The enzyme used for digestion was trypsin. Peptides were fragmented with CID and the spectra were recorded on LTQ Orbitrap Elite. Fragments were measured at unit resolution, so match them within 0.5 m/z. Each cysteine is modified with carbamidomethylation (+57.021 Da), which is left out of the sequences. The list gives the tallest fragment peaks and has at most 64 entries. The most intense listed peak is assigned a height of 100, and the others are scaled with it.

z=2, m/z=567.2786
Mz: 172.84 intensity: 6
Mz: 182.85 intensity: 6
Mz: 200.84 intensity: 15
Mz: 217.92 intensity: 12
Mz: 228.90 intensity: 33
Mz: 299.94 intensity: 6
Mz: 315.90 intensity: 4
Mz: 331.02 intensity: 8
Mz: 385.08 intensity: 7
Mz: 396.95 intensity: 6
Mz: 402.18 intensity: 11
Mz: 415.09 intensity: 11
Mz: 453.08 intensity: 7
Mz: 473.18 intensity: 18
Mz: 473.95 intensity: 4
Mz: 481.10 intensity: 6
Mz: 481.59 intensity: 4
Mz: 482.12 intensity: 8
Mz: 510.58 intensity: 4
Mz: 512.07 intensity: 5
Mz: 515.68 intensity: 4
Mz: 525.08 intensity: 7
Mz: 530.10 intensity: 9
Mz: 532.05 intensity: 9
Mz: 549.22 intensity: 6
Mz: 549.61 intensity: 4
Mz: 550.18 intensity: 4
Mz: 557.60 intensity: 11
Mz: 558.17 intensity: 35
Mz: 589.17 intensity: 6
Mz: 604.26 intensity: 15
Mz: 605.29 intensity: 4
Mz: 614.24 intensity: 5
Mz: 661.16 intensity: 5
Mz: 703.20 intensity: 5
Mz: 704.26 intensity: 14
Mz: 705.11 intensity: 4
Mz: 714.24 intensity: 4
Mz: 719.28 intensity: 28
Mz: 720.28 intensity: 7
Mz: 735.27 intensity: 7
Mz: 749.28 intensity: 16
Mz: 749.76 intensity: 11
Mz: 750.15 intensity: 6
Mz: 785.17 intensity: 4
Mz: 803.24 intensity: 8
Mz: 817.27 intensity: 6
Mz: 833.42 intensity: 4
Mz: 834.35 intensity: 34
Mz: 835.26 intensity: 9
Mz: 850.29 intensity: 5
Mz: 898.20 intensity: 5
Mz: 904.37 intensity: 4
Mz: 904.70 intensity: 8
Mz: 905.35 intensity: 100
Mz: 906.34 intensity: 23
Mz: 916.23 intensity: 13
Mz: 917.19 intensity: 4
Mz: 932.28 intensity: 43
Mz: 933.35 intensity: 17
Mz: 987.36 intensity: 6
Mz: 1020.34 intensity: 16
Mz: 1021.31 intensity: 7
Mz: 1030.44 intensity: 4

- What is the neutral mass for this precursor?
  Neutral mass = 2 × (m/z − 1.00728) = 1132.543 Da.

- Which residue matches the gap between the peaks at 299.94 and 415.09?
  Spacing 115.15 -> aspartate (D), residue mass 115.03.

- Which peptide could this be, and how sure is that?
  LDADDMAAIAK (firm)

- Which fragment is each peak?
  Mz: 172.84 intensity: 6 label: none
Mz: 182.85 intensity: 6 label: none
Mz: 200.84 intensity: 15 label: none
Mz: 217.92 intensity: 12 label: y2
Mz: 228.90 intensity: 33 label: b2
Mz: 299.94 intensity: 6 label: b3
Mz: 315.90 intensity: 4 label: none
Mz: 331.02 intensity: 8 label: none
Mz: 385.08 intensity: 7 label: y4-NH3
Mz: 396.95 intensity: 6 label: none
Mz: 402.18 intensity: 11 label: y4
Mz: 415.09 intensity: 11 label: b4
Mz: 453.08 intensity: 7 label: none
Mz: 473.18 intensity: 18 label: y5
Mz: 473.95 intensity: 4 label: none
Mz: 481.10 intensity: 6 label: none
Mz: 481.59 intensity: 4 label: none
Mz: 482.12 intensity: 8 label: none
Mz: 510.58 intensity: 4 label: none
Mz: 512.07 intensity: 5 label: b5-H2O
Mz: 515.68 intensity: 4 label: none
Mz: 525.08 intensity: 7 label: none
Mz: 530.10 intensity: 9 label: b5
Mz: 532.05 intensity: 9 label: none
Mz: 549.22 intensity: 6 label: none
Mz: 549.61 intensity: 4 label: none
Mz: 550.18 intensity: 4 label: none
Mz: 557.60 intensity: 11 label: none
Mz: 558.17 intensity: 35 label: precursor-H2O^2+
Mz: 589.17 intensity: 6 label: none
Mz: 604.26 intensity: 15 label: y6
Mz: 605.29 intensity: 4 label: y6 isotope
Mz: 614.24 intensity: 5 label: none
Mz: 661.16 intensity: 5 label: b6
Mz: 703.20 intensity: 5 label: none
Mz: 704.26 intensity: 14 label: none
Mz: 705.11 intensity: 4 label: none
Mz: 714.24 intensity: 4 label: b7-H2O
Mz: 719.28 intensity: 28 label: y7
Mz: 720.28 intensity: 7 label: y7 isotope
Mz: 735.27 intensity: 7 label: none
Mz: 749.28 intensity: 16 label: none
Mz: 749.76 intensity: 11 label: none
Mz: 750.15 intensity: 6 label: none
Mz: 785.17 intensity: 4 label: b8-H2O
Mz: 803.24 intensity: 8 label: b8
Mz: 817.27 intensity: 6 label: y8-NH3
Mz: 833.42 intensity: 4 label: none
Mz: 834.35 intensity: 34 label: y8
Mz: 835.26 intensity: 9 label: y8 isotope
Mz: 850.29 intensity: 5 label: none
Mz: 898.20 intensity: 5 label: none
Mz: 904.37 intensity: 4 label: none
Mz: 904.70 intensity: 8 label: none
Mz: 905.35 intensity: 100 label: y9
Mz: 906.34 intensity: 23 label: y9 isotope
Mz: 916.23 intensity: 13 label: b9
Mz: 917.19 intensity: 4 label: b9 isotope
Mz: 932.28 intensity: 43 label: none
Mz: 933.35 intensity: 17 label: none
Mz: 987.36 intensity: 6 label: b10
Mz: 1020.34 intensity: 16 label: y10
Mz: 1021.31 intensity: 7 label: y10 isotope
Mz: 1030.44 intensity: 4 label: none